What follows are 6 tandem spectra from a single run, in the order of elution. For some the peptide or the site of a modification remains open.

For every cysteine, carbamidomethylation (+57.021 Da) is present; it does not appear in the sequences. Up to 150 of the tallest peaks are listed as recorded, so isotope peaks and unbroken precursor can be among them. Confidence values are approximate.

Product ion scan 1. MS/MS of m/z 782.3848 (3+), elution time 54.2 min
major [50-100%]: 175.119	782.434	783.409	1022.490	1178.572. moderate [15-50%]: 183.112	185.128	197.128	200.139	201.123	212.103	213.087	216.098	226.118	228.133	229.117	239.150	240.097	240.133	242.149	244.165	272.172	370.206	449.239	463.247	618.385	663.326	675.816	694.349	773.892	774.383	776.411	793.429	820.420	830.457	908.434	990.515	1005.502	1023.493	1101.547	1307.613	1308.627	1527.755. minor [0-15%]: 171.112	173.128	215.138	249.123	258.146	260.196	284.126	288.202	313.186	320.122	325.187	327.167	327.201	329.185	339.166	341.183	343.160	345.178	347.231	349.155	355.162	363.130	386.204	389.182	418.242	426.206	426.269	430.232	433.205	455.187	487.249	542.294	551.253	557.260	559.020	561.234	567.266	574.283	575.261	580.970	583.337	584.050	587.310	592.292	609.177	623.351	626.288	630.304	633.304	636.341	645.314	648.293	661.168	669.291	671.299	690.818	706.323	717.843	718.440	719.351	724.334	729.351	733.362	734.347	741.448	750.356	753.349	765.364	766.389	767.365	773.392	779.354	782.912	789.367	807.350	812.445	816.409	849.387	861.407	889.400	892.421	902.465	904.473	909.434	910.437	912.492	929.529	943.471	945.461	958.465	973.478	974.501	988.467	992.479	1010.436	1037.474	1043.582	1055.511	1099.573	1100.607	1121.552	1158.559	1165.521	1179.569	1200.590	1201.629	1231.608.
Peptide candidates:
- IQQVDTDKETAQ[Ammonia-loss]TQLAETNTK (confidence 70%)
Marked peaks: 242.149 b2 | 345.178 y3-17 | 370.206 b3 | 463.247 y4 | 567.266 b5-17 | 574.283 y5-18 | 575.261 y5-17 | 592.292 y5 | 645.314 y6-18 | 663.326 y6 | 773.392 y14^2 | 776.411 y7 | 904.473 y8 | 988.467 y18^2 | 992.479 b18^2 | 1005.502 y9 | 1158.559 b10 | 1527.755 y14-18

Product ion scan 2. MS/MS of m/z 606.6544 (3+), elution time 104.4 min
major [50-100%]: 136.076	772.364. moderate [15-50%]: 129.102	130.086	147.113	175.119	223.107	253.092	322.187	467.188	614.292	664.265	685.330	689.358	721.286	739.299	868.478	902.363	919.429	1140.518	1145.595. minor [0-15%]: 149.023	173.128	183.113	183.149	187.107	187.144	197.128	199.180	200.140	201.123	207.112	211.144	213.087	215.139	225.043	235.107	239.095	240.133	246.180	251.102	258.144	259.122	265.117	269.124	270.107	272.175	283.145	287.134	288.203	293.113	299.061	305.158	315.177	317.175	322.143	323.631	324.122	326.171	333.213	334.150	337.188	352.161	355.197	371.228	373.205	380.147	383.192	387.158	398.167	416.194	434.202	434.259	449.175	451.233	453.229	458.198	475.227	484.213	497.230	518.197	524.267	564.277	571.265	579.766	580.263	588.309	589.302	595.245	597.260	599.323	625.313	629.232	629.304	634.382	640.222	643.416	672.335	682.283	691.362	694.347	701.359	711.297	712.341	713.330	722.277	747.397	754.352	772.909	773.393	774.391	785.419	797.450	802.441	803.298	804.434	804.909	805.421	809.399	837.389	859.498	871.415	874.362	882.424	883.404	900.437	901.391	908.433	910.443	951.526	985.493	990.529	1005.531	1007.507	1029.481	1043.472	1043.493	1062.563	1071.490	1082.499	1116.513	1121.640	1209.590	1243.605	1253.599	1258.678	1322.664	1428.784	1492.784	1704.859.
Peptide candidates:
- LPN[Deamidated]GLIM[Oxidation]GHAYSITSVK (confidence 95%)
Mods: deamidation on N3 and oxidation on M7 | Precursor error: +1.1 ppm | Bond coverage: 15 of 16
Marked peaks: 129.102 y1-18 | 130.086 y1-17 | 136.076 immonium Y | 147.113 y1 | 183.149 a2 | 211.144 b2 | 246.180 y2 | 326.171 b3 | 333.213 y3 | 355.197 a4 | 383.192 b4 | 434.259 y4 | 634.382 y6 | 797.450 y7 | 868.478 y8 | 1005.531 y9 | 1062.563 y10 | 1145.595 y11-64 | 1209.590 y11 | 1253.599 b12-18 | 1258.678 y12-64 | 1322.664 y12 | 1428.784 y14-64 | 1492.784 y14 | 1704.859 y16

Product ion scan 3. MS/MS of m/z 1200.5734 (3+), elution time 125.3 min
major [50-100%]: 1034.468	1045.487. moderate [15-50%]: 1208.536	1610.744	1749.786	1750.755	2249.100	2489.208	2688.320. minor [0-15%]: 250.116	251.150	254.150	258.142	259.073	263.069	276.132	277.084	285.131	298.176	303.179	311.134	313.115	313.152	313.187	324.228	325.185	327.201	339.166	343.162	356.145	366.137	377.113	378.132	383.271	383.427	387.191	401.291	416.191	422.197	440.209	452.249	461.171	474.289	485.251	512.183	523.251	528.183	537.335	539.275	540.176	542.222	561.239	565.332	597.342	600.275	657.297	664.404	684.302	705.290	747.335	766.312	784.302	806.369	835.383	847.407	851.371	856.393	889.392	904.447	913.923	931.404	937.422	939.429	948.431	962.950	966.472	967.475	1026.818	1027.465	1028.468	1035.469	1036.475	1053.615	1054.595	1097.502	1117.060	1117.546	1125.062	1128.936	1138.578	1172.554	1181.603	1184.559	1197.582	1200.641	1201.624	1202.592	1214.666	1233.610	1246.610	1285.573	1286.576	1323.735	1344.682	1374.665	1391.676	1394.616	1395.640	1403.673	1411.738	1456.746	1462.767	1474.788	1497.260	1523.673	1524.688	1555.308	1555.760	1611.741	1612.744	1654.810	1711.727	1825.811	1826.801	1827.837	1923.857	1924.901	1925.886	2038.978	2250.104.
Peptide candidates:
- M[Oxidation]ETTGTFQPTPGSPIIVNTPVENHPPMNYEQR isolated at M+1 (confidence 70%)
- M[Oxidation]ETTGTFQPTPGSPIIVN[Deamidated]TPVENHPPMNYEQR (confidence 5%)
Marked peaks for the first candidate: 259.073 b2-18 | 277.084 b2 | 298.176 SPI internal | 303.179 y2 | 313.152 NTP internal | 324.228 PII internal | 327.201 IVN internal | 339.166 PGSP internal | 343.162 VEN internal | 378.132 b3 | 440.209 PVEN internal | 452.249 PGSPI internal | 461.171 b4-18 | 537.335 PIIVN internal | 565.332 PGSPII internal | 766.312 b7-18 | 784.302 b7 | 856.393 y14^2 | 937.422 y7 | 962.950 y16^2 | 1034.468 y8 | 1035.469 y8 iso1 | 1285.573 y10 | 1286.576 y10 iso1 | 1610.744 y13 | 1611.741 y13 iso1 | 1612.744 y13 iso2 | 1825.811 y15 | 1826.801 y15 iso1 | 1924.901 y16 | 2489.208 y22

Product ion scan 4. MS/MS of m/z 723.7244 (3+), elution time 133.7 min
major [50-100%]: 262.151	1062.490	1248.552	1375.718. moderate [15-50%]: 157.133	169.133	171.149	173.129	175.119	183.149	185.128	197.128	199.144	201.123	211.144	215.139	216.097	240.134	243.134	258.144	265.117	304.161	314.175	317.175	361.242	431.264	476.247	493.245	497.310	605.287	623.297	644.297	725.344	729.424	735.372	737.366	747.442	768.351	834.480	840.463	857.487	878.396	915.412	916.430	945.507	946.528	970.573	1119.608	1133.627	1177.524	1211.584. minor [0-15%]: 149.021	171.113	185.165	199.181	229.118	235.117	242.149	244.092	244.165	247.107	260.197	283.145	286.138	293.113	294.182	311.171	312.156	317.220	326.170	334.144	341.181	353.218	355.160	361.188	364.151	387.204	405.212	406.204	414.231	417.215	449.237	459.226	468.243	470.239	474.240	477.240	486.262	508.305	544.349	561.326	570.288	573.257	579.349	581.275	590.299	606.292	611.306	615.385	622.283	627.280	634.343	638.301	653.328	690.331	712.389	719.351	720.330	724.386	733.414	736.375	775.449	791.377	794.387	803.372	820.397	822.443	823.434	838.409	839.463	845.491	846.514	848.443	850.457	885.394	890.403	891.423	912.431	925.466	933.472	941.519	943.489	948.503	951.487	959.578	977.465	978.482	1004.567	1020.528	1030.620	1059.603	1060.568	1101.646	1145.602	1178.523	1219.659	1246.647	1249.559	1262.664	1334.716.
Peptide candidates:
- HKLEDNLTVN[Deamidated]GLSPAAFLTK (confidence 75%)
Marked peaks: 312.156 b5^2 | 361.242 y3 | 417.215 b7-17^2 | 476.247 b8^2 | 508.305 y4 | 579.349 y5 | 719.351 b6-18 | 720.330 b6-17 | 729.424 y7-18 | 737.366 b6 | 747.442 y7 | 822.443 y16-18^2 | 834.480 y8 | 850.457 b7 | 933.472 b8-18 | 943.489 y18-18^2 | 951.487 b8 | 1004.567 y10 | 1119.608 y11

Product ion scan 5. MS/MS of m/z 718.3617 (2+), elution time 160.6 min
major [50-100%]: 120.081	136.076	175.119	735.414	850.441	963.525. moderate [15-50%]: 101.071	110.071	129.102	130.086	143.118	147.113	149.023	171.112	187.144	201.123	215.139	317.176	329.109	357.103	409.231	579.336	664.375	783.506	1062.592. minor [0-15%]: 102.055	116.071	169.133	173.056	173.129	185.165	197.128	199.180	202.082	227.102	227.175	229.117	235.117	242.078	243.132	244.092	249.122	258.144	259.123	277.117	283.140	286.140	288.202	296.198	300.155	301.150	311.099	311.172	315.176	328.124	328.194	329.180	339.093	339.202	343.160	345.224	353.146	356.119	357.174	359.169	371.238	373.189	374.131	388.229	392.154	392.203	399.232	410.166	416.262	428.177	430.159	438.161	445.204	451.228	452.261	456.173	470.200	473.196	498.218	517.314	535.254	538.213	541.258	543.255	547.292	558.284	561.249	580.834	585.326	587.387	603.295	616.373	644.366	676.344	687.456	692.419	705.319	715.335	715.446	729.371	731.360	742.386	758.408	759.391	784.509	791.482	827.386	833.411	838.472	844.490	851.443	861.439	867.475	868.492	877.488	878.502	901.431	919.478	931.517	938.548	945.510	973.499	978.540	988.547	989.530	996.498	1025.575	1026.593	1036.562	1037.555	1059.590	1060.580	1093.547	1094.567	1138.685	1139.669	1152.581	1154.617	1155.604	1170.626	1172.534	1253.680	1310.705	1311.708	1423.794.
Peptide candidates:
- N[Deamidated]GSNVLDAFTAAVR (confidence 98%)
Mods: deamidation on N1 | Precursor error: -1.0 ppm | Bond coverage: 10 of 13
Marked peaks: 120.081 immonium F | 173.056 b2 | 175.119 y1 | 242.078 b3-18 | 283.140 SNV-18 internal | 300.155 LDA internal | 301.150 SNV internal | 328.194 y3-17 | 345.224 y3 | 356.119 b4-18 | 357.103 b4-17 | 374.131 b4 | 399.232 y4-17 | 416.262 y4 | 445.204 a5 | 456.173 b5-17 | 473.196 b5 | 517.314 y5 | 664.375 y6 | 735.414 y7 | 833.411 y8-17 | 850.441 y8 | 851.443 y8 iso1 | 945.510 y9-18 | 963.525 y9 | 1062.592 y10

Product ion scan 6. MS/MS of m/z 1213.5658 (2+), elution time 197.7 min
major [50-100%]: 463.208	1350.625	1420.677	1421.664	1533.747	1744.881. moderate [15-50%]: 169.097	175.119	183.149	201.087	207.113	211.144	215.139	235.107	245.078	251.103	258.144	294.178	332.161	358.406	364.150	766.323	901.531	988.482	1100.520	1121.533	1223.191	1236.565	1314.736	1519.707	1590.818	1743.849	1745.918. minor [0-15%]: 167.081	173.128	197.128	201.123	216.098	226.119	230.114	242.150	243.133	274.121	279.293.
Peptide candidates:
- YAEACSPLLALDELITSDQCR isolated at M+1 (confidence 90%)
Mods: only the fixed ones | Bond coverage: 9 of 20
Marked peaks: 175.119 y1 | 207.113 a2 | 235.107 b2 | 364.150 b3 | 463.208 y3 | 766.323 y6 | 1121.533 y9 | 1236.565 y10 | 1420.677 y12 | 1533.747 y13

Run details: The origin of the sample is Schistosoma mansoni. Sample details: material: male head; time: adult, 45 days after mouse infection; sex: male. Enzymatic digestion was performed using trypsin.